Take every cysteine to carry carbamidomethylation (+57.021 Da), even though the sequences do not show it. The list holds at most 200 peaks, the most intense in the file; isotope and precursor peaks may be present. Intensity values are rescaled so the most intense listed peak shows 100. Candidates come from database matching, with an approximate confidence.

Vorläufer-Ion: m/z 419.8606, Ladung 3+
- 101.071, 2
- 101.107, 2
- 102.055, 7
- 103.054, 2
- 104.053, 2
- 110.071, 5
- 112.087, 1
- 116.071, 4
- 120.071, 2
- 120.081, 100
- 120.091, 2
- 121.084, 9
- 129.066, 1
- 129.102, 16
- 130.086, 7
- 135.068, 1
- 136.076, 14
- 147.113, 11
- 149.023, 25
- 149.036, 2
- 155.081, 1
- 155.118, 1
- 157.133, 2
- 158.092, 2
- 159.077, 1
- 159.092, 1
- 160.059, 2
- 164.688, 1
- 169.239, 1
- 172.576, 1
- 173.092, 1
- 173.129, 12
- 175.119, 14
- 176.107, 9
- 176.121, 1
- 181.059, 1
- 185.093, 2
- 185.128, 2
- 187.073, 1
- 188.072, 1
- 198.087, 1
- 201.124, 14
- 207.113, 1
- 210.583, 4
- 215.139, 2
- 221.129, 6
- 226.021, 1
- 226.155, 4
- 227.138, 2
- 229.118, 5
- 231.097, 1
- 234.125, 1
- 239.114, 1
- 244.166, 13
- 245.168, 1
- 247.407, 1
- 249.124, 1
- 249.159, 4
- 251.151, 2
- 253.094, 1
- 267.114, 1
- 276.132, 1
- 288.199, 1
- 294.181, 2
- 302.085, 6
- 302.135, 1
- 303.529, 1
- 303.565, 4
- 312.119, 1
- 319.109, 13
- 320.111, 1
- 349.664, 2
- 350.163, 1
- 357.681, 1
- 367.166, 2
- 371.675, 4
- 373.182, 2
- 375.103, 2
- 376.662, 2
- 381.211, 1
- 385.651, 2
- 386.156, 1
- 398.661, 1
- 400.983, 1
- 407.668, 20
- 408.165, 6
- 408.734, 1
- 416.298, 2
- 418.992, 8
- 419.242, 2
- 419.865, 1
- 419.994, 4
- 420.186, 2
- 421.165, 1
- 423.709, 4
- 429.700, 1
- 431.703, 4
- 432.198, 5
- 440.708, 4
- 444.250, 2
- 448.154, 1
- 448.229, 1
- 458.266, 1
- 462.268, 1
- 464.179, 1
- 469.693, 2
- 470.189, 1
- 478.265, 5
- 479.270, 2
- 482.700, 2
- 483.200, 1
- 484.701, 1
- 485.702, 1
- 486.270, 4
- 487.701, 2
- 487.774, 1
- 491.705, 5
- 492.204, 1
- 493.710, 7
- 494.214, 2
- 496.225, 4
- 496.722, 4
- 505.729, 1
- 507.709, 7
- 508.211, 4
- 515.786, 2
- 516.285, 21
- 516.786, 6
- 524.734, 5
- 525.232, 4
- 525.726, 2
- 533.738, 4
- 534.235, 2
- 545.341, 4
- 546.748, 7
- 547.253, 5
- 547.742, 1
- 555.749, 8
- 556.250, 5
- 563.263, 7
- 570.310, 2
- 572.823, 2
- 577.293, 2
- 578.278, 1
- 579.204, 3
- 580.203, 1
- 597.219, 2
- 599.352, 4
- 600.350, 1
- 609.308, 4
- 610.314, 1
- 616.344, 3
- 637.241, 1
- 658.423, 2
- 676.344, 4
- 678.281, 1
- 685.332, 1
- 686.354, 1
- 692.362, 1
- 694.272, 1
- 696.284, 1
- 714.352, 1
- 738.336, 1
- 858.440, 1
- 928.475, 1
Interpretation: FTEAIVDAEPK + a calcium ion in place of two protons (+37.947 Da) (site open)
Probability: 0.90
Other contenders: none found
Peak annotations: {"147.113": "y1", "244.166": "y2", "597.219": "y5", "696.284": "y6", "440.708": "y8^2", "555.749": "y10^2", "249.124": "b2", "129.102": "y1-H2O", "130.086": "y1-NH3", "226.155": "y2-H2O", "227.138": "y2-NH3", "579.204": "y5-H2O", "678.281": "y6-H2O", "431.703": "y8-H2O^2", "432.198": "y8-NH3^2", "496.225": "y9-H2O^2", "546.748": "y10-H2O^2", "221.129": "a2", "302.135": "TEA internal", "101.107": "K immonium", "102.055": "E immonium", "120.081": "F immonium", "121.084": "F immonium iso1", "245.168": "y2 iso1", "547.253": "y10-H2O^2 iso1", "556.250": "y10^2 iso1", "580.203": "y5-H2O iso1"}

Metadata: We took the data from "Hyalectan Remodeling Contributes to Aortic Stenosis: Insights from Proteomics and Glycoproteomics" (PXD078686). Taxon: Homo sapiens. Human aortic valve leaflets from heart transplant donors (controls) and from patients with calcific aortic valve disease, the latter split into noncalcified and calcified regions, were profiled by extracellular matrix proteomics to study hyalectan remodelling. This dataset holds the guanidine hydrochloride (core matrisome) extracts. The sample: material: aortic valve leaflet; extract: 4 M guanidine hydrochloride extract (core matrisome), deglycosylated. The protease here was trypsin. Instrument = Q Exactive HF; fragmentation = HCD.